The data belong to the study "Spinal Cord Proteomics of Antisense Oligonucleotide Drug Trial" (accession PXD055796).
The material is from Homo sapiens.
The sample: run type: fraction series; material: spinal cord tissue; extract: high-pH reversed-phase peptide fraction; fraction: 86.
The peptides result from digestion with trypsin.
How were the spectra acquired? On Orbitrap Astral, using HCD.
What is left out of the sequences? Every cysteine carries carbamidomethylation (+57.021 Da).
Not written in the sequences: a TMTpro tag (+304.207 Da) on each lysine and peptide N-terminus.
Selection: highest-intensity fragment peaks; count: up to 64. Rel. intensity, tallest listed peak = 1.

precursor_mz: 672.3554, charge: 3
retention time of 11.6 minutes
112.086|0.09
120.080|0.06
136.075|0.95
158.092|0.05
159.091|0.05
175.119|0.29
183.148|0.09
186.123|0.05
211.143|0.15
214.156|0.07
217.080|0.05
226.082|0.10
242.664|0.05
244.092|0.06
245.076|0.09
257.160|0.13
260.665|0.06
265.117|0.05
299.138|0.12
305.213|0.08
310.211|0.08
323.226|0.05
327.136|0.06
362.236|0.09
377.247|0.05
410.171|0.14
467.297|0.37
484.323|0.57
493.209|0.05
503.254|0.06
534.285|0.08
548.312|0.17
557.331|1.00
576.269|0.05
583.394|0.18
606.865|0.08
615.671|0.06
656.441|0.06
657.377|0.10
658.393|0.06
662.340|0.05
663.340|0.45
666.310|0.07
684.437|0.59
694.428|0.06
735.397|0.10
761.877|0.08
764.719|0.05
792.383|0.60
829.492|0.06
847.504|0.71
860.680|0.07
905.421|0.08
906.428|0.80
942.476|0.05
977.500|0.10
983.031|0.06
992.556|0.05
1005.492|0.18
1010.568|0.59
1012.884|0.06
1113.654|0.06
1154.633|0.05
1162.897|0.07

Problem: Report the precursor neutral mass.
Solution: Evaluating 3 × (m/z − 1.00728) gives 2014.044 Da.

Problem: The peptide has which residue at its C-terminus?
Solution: It is arginine (R).

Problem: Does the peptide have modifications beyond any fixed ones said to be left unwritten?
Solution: None to report.

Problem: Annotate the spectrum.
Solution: {"175.119": "y1", "484.323": "y4", "242.664": "y4^2", "583.394": "y5", "684.437": "y6", "847.504": "y7", "1010.568": "y8", "362.236": "b1", "548.312": "b2", "663.340": "b3", "792.383": "b4", "906.428": "b5", "1005.492": "b6", "158.092": "y1-NH3", "257.160": "y2-NH3", "467.297": "y4-NH3", "829.492": "y7-H2O", "992.556": "y8-H2O", "977.500": "a6", "183.148": "int PL-CO", "211.143": "int PL", "217.080": "int DE-CO", "226.082": "int EN-H2O", "244.092": "int EN", "245.076": "int DE", "265.117": "int YT", "299.138": "int YY-CO", "310.211": "int VPL", "327.136": "int YY", "112.086": "imm. R-NH3", "136.075": "imm. Y", "159.091": "imm. W", "305.213": "intact tag"}

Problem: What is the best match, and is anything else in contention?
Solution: GWDENVYYTVPLVR, 0.99

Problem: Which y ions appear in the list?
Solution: y1, y4, y5, y6, y7 and y8.

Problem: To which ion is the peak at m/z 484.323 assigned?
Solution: What appears at m/z 484.323 is y4, namely the last 4 residues (PLVR), charge 1+.